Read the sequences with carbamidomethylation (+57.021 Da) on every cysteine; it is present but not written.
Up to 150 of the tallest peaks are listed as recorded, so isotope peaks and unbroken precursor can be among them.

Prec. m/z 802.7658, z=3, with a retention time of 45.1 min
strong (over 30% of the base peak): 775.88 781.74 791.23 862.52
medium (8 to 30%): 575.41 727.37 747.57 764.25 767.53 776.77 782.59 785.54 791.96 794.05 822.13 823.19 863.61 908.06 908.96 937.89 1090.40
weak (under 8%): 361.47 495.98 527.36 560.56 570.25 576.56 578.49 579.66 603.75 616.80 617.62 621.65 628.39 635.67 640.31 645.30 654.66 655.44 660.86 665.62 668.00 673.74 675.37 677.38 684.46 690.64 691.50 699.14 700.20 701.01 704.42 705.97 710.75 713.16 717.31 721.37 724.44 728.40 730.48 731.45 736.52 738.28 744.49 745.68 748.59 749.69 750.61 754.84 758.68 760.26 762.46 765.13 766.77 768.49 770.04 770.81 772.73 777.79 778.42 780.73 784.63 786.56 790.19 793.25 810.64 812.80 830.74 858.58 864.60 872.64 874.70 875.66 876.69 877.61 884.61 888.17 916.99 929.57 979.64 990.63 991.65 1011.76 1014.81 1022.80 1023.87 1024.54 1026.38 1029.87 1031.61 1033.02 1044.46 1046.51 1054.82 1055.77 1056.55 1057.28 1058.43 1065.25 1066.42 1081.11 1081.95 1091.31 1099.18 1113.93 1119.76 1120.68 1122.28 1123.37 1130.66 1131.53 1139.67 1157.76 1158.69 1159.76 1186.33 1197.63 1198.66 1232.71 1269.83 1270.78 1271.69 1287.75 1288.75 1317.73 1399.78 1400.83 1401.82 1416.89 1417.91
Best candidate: QVASM(ox)TKPTTIIEKN(deam)GDTITIK [probable]
Modified residues: oxidation on M5 and deamidation on N15 | Elemental formula: C103H180N26O37S | Monoisotopic mass: 2405.2723 Da | Precursor error: +1.3 ppm | Share of listed intensity explained: 22% | Cleavages seen: 9 of 21 | From protein: Fatty acid-binding protein, heart (Fabp3, P11404) | Residues: 32-53 | Protein's organism: Mus musculus | Neutral mass: 2405.276 Da | Order taken from the database: Q1-V2, A3-M5, T6-K7, P8-I11, G16-D17, T18-K22
Fragment ions:
575.41	y5
747.57	y7
862.52	y8
990.63	y9
1119.76	y10
1232.71	y11
937.89	y17++
1090.40	y20++
727.37	y20+++
762.46	b7
1287.75	b12
764.25	b14-H2O++
576.56	y5 isotope
748.59	y7 isotope
863.61	y8 isotope
991.65	y9 isotope
1120.68	y10 isotope
1288.75	b12 isotope

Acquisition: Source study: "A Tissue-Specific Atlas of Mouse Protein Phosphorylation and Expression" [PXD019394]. Species: Mus musculus. The sample: run type: fraction series; material: brain; extract: whole proteome, in-gel tryptic digest; fraction: 12. Digestion enzyme: trypsin. The instrument was LTQ Orbitrap, and the fragmentation method was CID. Fragments were measured at unit resolution, so match them within 0.5 m/z.